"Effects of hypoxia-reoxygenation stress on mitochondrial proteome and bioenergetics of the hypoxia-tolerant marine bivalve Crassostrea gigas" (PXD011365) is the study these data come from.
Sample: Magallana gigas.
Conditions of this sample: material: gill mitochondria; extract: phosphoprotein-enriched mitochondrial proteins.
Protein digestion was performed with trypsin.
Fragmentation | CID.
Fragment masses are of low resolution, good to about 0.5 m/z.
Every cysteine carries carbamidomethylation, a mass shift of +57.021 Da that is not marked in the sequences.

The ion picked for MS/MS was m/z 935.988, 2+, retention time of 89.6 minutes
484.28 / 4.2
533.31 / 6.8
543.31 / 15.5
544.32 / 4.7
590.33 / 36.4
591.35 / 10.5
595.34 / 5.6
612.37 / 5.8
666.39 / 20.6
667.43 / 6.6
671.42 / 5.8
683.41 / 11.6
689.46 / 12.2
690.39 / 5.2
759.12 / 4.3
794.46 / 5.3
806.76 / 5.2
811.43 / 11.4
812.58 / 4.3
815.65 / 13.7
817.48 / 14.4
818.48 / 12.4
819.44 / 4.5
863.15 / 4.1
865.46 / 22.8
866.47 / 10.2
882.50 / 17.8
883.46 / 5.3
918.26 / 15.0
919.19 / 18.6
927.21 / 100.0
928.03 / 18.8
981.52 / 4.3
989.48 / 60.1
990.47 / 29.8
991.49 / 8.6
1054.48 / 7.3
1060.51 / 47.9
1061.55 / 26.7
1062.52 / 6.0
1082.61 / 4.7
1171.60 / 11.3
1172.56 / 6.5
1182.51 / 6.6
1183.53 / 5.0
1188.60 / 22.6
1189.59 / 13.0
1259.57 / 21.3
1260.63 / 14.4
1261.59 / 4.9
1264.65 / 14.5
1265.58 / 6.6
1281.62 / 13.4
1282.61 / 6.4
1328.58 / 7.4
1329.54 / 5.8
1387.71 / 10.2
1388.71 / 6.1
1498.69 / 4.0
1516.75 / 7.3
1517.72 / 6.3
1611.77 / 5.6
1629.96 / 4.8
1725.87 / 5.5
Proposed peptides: {"QILEQAQAGDQVGCLIK": "99%"}
PTMs: only the fixed ones | Formula: C79H135N23O27S | Calculated mass: 1869.9618 Da | Intensity explained: 82% | Backbone bonds with an ion: 11 of 16 | Residues whose order the peaks leave open: Q1-I2, G9-D10, C14-K17
Assigned peaks: 927.21: precursor-H2O++; 989.48: y9; 1060.51: y10; 590.33: y5; 990.47: y9 iso1; 1061.55: y10 iso1; 865.46: b8-NH3; 1188.60: y11; 1259.57: y12; 666.39: b6-NH3; 882.50: b8; 1264.65: b12-NH3; 1260.63: y12 iso1; 817.48: y7; 815.65: y15++; 1281.62: b12; 1189.59: y11 iso1; 689.46: y6; 683.41: b6; 811.43: b7; 1171.60: y11-NH3; 591.35: y5 iso1; 866.47: b8-NH3 iso1; 1387.71: y13; 1054.48: b10; 1516.75: y14; 533.31: y4; 667.43: b6-NH3 iso1; 1182.51: b11; 1265.58: b12-NH3 iso1; 1172.56: y11-NH3 iso1; 1282.61: b12 iso1; 1517.72: y14 iso1; 1388.71: y13 iso1; 671.42: y6-H2O; 612.37: b5; 595.34: b5-NH3; 1725.87: y16-NH3; 794.46: b7-NH3; 883.46: b8 iso1; 690.39: y6 iso1; 1183.53: b11 iso1; 1629.96: y15; 759.12: y14++; 812.58: b7 iso1; 484.28: b4